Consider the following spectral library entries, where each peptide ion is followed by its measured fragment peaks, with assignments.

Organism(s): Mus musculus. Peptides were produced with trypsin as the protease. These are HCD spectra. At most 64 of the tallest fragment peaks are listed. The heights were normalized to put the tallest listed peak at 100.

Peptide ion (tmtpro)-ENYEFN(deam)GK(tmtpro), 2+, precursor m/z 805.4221
- 110.0713 | 7
- 112.0869 | 7
- 136.0757 | 37 <immonium Y>
- 175.1191 | 21
- 184.1080 | 42
- 212.1030 | 13
- 213.0878 | 8
- 230.1703 | 26
- 232.1768 | 12
- 233.1802 | 14
- 233.1879 | 10
- 282.1450 | 7
- 292.1295 | 9
- 305.2153 | 20 <cleaved tag>
- 310.1400 | 32
- 321.2105 | 9
- 336.1197 | 12
- 376.2516 | 8
- 388.2902 | 7
- 395.2301 | 7
- 404.2839 | 16
- 406.2638 | 8 <a1>
- 423.2246 | 13
- 434.2577 | 25 <b1>
- 451.3201 | 39 <y1>
- 475.3207 | 11
- 494.2624 | 7
- 508.3446 | 100 <y2>
- 522.3585 | 16
- 548.3028 | 14 <b2>
- 561.8135 | 46
- 619.3275 | 19
- 623.3711 | 47 <y3>
- 676.3593 | 14
- 683.3714 | 10 <a3>
- 706.4042 | 9
- 711.3666 | 14 <b3>
- 718.4076 | 7
- 726.3594 | 11
- 727.3611 | 14
- 734.4005 | 23
- 747.4702 | 7
- 761.4715 | 21
- 770.4379 | 27 <y4>
- 788.3364 | 9
- 796.4196 | 15 <precursor-H2O 2+>
- 797.9265 | 9
- 812.4134 | 11 <a4>
- 840.4084 | 51 <b4>
- 841.3900 | 17
- 847.9551 | 7
- 912.4270 | 13
- 959.4879 | 14 <a5>
- 987.4732 | 25 <b5>
- 1005.4833 | 10
- 1102.5033 | 66 <b6>
- 1176.5903 | 9 <y7>
- 1206.6367 | 7
- 1237.6416 | 9
- 1430.6849 | 13
- 1431.6859 | 16
- 1447.7048 | 30
- 1448.7010 | 73
- 1590.7834 | 8
Chance of being right: 99%

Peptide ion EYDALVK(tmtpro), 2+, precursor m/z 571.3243
- 110.0713 | 4
- 120.0807 | 11
- 136.0757 | 28 <immonium Y>
- 145.1602 | 6
- 149.1736 | 4
- 150.1705 | 9
- 157.1335 | 6 <int. AL-CO>
- 159.0763 | 3 <int. DA-CO>
- 168.1132 | 4
- 179.1699 | 3
- 185.1285 | 7 <int. AL>
- 185.1648 | 4
- 187.0714 | 12 <int. DA>
- 202.0860 | 3
- 205.0821 | 5
- 230.1700 | 8
- 233.1652 | 9
- 233.1804 | 5
- 234.1838 | 5
- 243.1345 | 4
- 247.1077 | 43
- 261.1603 | 7
- 265.1182 | 37 <a2>
- 272.1602 | 3
- 275.1025 | 37 <b2-H2O>
- 279.0976 | 7 <int. YD>
- 293.1134 | 5 <b2>
- 300.1555 | 10 <int. DAL>
- 305.2156 | 5 <cleaved tag>
- 333.1821 | 2
- 350.1349 | 8 <int. YDA>
- 362.1349 | 4
- 388.2900 | 4
- 390.1296 | 52 <b3-H2O>
- 390.1508 | 3
- 408.1403 | 19 <b3>
- 429.1974 | 3
- 433.1717 | 7
- 435.2253 | 3
- 451.3214 | 100 <y1>
- 461.1669 | 11 <b4-H2O>
- 476.2020 | 2
- 477.2072 | 3
- 479.1761 | 6 <b4>
- 539.8432 | 5
- 548.2408 | 2
- 550.3903 | 81 <y2>
- 560.2780 | 2
- 565.2704 | 3
- 634.3358 | 3
- 663.4744 | 20 <y3>
- 664.4771 | 23
- 666.4146 | 2
- 667.4136 | 3
- 734.5101 | 8 <y4>
- 735.5139 | 12
- 782.4458 | 4
- 849.5394 | 7 <y5>
- 850.5423 | 15
- 947.5438 | 2
- 965.5684 | 3
- 966.5674 | 4
- 980.5858 | 3
- 981.5709 | 4
Chance of being right: 98%

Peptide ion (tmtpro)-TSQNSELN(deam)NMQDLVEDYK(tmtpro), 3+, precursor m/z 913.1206
- 136.0757 | 15 <immonium Y>
- 175.1189 | 8
- 199.0716 | 11
- 201.1238 | 7 <int. LN(deam)-CO>
- 213.1600 | 6 <int. LV>
- 229.1187 | 10 <int. LN(deam)>
- 230.0771 | 18 <int. N(deam)N>
- 230.1704 | 6
- 233.1805 | 8
- 244.0922 | 11 <int. QD>
- 246.1563 | 8
- 260.1068 | 7 <int. MQ>
- 305.2144 | 8 <cleaved tag>
- 340.1509 | 7
- 343.1616 | 7 <int. LN(deam)N>
- 357.1768 | 7 <int. QDL>
- 358.1069 | 6
- 361.1177 | 10 <int. N(deam)NM>
- 368.2016 | 7
- 375.1338 | 26 <int. MQD>
- 388.2890 | 6
- 402.7130 | 18
- 406.2625 | 18 <b1>
- 411.7172 | 11
- 451.3199 | 70 <y1>
- 467.2334 | 14
- 467.7291 | 11
- 474.2022 | 7 <int. LN(deam)NM>
- 476.2398 | 7
- 489.1756 | 6 <int. N(deam)NMQ>
- 493.2931 | 12 <b2>
- 560.2774 | 13
- 587.1772 | 6
- 604.2030 | 13
- 614.3834 | 67 <y2>
- 621.3530 | 27 <b3>
- 625.3841 | 7
- 659.3477 | 7
- 700.2615 | 6
- 703.8298 | 6
- 712.8354 | 19
- 717.2866 | 13
- 729.4097 | 51 <y3>
- 735.3956 | 40 <b4>
- 804.4174 | 8 <b5-H2O>
- 822.4266 | 28 <b5>
- 840.4428 | 17 <y4-H2O>
- 858.4523 | 100 <y4>
- 923.4773 | 9 <a6>
- 933.4569 | 12 <b6-H2O>
- 934.4476 | 11 <b6-NH3>
- 951.4703 | 97 <b6>
- 957.5210 | 47 <y5>
- 961.5663 | 7
- 1007.4946 | 7
- 1036.5626 | 6 <a7>
- 1047.5332 | 7 <b7-NH3>
- 1064.5554 | 64 <b7>
- 1070.6064 | 13 <y6>
- 1094.5233 | 9
- 1179.5859 | 8 <b8>
- 1185.6313 | 14 <y7>
- 1293.6232 | 23 <b9>
- 1424.6661 | 10 <b10>
Chance of being right: 85%
Competing matches: (tmtpro)-TSQNSELNN(deam)MQDLVEDYK(tmtpro), probability 15%